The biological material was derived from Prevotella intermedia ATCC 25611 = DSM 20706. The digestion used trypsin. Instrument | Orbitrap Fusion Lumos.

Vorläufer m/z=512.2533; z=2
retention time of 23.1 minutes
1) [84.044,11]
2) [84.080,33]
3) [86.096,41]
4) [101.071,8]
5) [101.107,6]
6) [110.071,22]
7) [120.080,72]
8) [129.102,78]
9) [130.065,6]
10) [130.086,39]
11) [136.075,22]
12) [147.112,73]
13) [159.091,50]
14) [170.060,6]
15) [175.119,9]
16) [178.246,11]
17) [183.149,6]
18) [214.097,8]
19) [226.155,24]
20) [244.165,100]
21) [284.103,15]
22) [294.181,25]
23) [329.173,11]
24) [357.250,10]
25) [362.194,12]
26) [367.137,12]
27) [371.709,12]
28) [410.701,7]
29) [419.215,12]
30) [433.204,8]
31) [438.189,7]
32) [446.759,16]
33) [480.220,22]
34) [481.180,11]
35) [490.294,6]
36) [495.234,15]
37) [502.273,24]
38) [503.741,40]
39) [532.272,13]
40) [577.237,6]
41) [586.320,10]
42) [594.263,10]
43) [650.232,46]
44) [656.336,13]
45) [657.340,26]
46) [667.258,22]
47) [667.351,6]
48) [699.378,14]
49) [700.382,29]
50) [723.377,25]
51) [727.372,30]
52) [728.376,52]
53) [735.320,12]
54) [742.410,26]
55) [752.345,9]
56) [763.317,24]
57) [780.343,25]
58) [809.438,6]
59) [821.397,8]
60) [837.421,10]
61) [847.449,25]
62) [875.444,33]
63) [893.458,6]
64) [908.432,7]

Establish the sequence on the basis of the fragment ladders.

Taking the precursor at m/z 512.2533 with its charge of 2+, we get a neutral mass of 1022.492 Da.

Take water plus a proton (19.018) as the start and read the y series from the C-terminus:
y1 147.112: +128.094 = K
y2 244.165: +97.053 = P
y3 357.250: +113.085 = L/I
y5 586.320: +229.070 = a gap consistent with D + N
y6 723.377: +137.057 = H
y7 837.421: +114.044 = N
Step from the final y ion to the whole peptide (MH+): 186.08 = W

From a start of one proton (1.007), the b ions read from the N-terminal end:
b 438.189: +437.182 = an unassigned stretch
b 667.258: +229.069 = a gap consistent with D + N
b 780.343: +113.085 = L/I
Step from the final b ion to the whole peptide (MH+ - H2O): 225.15 = a gap consistent with K + P

Result: WNH<229.069>LPK, incomplete where a mass is shown. L stands for leucine or isoleucine, which have the same mass.

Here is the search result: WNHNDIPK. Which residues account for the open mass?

- ND: calculated 229.070, observed 229.069
Its calculated mass is 1022.493 Da, and the precursor gives 1022.492.

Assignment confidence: 99%
Fragment assignments:
y1 +K	147.112
y2 +P	244.165
y3 +I	357.250
y5 +ND	586.320
y6 +H	723.377
y6++	362.194
y7 +N	837.421
y7++	419.215
b3 +WNH	438.189
b5 +ND	667.258
b6 +I	780.343
y1-H2O	129.102
y1-NH3	130.086
y2-H2O	226.155
y7-NH3++	410.701
b2-NH3	284.103
b5-NH3	650.232
b6-NH3	763.317
a6	752.345
precursor-NH3++	503.741
HND internal	367.137
HNDI internal	480.220
NHND internal	481.180
Imm-K-NH3	84.080
Imm-L/I	86.096
Imm-K	101.107
Imm-H	110.071
Imm-W	159.091